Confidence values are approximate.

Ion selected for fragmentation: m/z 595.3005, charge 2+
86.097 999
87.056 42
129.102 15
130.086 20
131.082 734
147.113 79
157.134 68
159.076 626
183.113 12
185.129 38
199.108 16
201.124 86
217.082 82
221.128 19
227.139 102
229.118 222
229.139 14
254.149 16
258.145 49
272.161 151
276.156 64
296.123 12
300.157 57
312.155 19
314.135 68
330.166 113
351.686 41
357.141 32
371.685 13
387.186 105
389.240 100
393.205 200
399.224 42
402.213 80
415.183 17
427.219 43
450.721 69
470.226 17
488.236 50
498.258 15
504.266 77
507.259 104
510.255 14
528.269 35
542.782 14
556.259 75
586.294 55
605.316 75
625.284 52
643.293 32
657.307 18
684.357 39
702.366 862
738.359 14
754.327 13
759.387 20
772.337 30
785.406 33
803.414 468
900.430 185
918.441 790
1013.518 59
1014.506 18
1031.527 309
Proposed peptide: SALDTPTDLEK
Chance of being right: 99%
Mods: none; Elemental formula: C50H84N12O21; Share of listed intensity explained: 93%; Cleavages seen: 9 of 10; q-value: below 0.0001; Residues whose order the peaks leave open: S1-A2
Marked peaks:
immonium L/I: 86.097
y6: 702.366
y8: 918.441
a2: 131.082
b2: 159.076
y7: 803.414
y9: 1031.527
int(LD): 229.118
y7-H2O++: 393.205
y8-H2O: 900.430
b3: 272.161
int(LDT): 330.166
b4: 387.186
y9-H2O++: 507.259
y3: 389.240
int(LD-CO): 201.124
int(DT): 217.082
y7++: 402.213
y1: 147.113
y4: 504.266
int(PTDLE): 556.259
y5: 605.316
y8-H2O++: 450.721
int(DTP): 314.135
int(AL-CO): 157.134
y2: 276.156
y9-H2O: 1013.518
int(ALD): 300.157
precursor-H2O++: 586.294
b5: 488.236
y2-H2O: 258.145
int(LDTP): 427.219
y6++: 351.686
y6-H2O: 684.357
int(AL): 185.129
y7-H2O: 785.406
y1-NH3: 130.086
int(LDT-H2O): 312.155
y9-NH3: 1014.506
int(DTPT): 415.183
b5-H2O: 470.226
b3-H2O: 254.149
int(TP): 199.108
y1-H2O: 129.102
y10-H2O++: 542.782
int(DTP-H2O): 296.123

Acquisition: Sample source (organism): Methylocystis hydrogenophila. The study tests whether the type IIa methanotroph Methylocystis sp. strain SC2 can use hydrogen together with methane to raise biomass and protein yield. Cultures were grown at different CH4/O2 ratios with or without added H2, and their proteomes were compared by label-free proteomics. Sample conditions: strain: SC2; material: cells. Digestion was done with trypsin. Data were collected on Q Exactive.